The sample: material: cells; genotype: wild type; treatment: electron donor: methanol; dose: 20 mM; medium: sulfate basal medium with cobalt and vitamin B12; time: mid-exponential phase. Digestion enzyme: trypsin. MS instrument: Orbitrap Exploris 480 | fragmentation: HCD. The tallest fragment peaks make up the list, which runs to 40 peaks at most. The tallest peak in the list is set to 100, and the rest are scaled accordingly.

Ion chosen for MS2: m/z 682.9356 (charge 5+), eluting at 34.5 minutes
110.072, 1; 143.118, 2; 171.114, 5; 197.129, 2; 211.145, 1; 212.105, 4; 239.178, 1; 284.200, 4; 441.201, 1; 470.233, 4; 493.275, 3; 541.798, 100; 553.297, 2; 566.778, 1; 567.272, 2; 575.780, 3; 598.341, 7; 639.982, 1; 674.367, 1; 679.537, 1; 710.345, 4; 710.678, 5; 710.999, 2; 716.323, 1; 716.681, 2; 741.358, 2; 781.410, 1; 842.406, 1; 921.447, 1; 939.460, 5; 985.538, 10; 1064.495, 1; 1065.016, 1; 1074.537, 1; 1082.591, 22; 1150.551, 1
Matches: {"[Gln->pyro-Glu]-QITDLLDAAGMKYHVYDETIPNPTDENVHK": "60%"}
Observed mass: 3409.642 Da
Marked peaks:
110.072: H immonium
197.129: a2
441.201: b4
470.233: y8²⁺
566.778: y10-H2O²⁺
567.272: y10-NH3²⁺
575.780: y10²⁺
639.982: b17³⁺
716.681: b19³⁺
741.358: y6
842.406: y7
921.447: y8-H2O
939.460: y8
1150.551: y10